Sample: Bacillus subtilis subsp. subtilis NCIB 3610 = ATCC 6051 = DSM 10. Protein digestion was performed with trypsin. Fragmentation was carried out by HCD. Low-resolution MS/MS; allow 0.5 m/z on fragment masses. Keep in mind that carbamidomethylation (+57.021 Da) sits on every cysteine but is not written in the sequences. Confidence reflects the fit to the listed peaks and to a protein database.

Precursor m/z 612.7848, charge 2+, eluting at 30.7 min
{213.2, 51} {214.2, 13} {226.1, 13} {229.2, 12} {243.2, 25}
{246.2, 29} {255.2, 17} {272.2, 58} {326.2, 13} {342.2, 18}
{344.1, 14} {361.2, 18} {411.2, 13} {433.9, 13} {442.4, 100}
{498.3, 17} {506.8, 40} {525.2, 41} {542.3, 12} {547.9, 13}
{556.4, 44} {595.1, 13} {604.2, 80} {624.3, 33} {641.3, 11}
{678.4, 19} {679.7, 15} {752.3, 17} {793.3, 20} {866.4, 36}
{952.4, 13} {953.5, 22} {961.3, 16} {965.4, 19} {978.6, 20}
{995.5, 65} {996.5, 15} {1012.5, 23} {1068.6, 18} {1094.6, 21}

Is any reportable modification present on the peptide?
No, none to report.

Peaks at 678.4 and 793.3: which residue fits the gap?
The residue mass of aspartate (D) is 115.0, which matches the gap of 114.9.

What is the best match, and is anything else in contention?
QMTADSMVDVK (prob. 99%)

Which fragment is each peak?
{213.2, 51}[unknown] {214.2, 13}[unknown] {226.1, 13}[unknown] {229.2, 12}[y2-NH3] {243.2, 25}[b2-NH3]
{246.2, 29}[y2] {255.2, 17}[unknown] {272.2, 58}[unknown] {326.2, 13}[unknown] {342.2, 18}[unknown]
{344.1, 14}[b3-NH3 or y3-NH3] {361.2, 18}[b3 or y3] {411.2, 13}[unknown] {433.9, 13}[unknown] {442.4, 100}[unknown]
{498.3, 17}[unknown] {506.8, 40}[unknown] {525.2, 41}[unknown] {542.3, 12}[unknown] {547.9, 13}[unknown]
{556.4, 44}[unknown] {595.1, 13}[unknown] {604.2, 80}[parent-H2O++] {624.3, 33}[unknown] {641.3, 11}[unknown]
{678.4, 19}[y6] {679.7, 15}[unknown] {752.3, 17}[unknown] {793.3, 20}[y7] {866.4, 36}[unknown]
{952.4, 13}[unknown] {953.5, 22}[unknown] {961.3, 16}[b9-H2O] {965.4, 19}[y9] {978.6, 20}[unknown]
{995.5, 65}[unknown] {996.5, 15}[unknown] {1012.5, 23}[unknown] {1068.6, 18}[unknown] {1094.6, 21}[unknown]

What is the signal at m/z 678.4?
The peak at m/z 678.4 comes from y6, that is, the last 6 residues (SMVDVK), charge 1+.

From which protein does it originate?
Uncharacterized protein YcbJ (ycbJ, P42242), residues 161 to 171.